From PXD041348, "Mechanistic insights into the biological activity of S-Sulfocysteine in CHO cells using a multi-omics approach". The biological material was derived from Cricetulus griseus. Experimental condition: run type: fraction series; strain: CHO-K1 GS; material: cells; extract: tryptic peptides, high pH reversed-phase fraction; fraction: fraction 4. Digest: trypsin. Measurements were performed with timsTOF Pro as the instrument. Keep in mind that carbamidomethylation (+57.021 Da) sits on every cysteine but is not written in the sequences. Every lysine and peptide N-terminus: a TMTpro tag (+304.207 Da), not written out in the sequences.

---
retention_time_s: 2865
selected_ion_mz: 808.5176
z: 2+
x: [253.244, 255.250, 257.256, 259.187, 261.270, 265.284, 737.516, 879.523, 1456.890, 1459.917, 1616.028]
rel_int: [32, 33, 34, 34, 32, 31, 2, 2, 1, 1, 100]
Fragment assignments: y7 at 879.523 | b1 +K at 737.516 | parent at 1616.028
Interpretation: KTGAAAGK
Estimated confidence: 60%